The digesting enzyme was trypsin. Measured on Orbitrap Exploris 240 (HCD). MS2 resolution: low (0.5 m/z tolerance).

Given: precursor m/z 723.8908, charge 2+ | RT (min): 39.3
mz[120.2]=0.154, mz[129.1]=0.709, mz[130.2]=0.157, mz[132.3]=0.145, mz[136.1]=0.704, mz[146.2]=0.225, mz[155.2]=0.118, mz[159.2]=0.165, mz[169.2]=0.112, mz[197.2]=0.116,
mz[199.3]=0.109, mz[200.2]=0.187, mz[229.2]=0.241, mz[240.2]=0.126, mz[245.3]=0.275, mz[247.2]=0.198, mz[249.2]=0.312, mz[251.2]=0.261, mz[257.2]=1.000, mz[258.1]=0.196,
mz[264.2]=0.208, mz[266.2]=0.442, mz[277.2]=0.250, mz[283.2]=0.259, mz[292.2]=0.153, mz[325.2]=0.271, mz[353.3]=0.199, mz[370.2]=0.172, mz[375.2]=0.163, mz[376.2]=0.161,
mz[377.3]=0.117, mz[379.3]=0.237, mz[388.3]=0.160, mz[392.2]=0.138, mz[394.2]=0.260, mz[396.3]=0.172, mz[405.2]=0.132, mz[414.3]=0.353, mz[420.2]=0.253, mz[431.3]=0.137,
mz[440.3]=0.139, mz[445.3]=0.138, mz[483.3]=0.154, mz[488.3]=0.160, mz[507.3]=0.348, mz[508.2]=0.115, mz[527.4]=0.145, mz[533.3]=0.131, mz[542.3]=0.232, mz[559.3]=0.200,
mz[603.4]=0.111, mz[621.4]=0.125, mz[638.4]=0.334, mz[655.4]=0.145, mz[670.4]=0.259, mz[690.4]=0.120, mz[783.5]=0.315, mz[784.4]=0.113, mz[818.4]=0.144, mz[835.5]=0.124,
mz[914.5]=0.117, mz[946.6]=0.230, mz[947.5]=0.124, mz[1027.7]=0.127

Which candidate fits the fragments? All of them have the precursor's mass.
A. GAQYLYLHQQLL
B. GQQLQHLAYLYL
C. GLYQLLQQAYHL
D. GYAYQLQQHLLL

Candidate A, GAQYLYLHQQLL.

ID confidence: very high
Matched peaks: 132.3 = y1, 245.3 = y2, 638.4 = y5, 914.5 = y7, 1027.7 = y8, 129.1 = b2, 257.2 = b3, 420.2 = b4, 533.3 = b5, 946.6 = b8, 483.3 = y4-H2O, 621.4 = y5-NH3, 240.2 = b3-NH3, 229.2 = a3, 392.2 = a4, 136.1 = Imm-Y, 947.5 = b8 isotope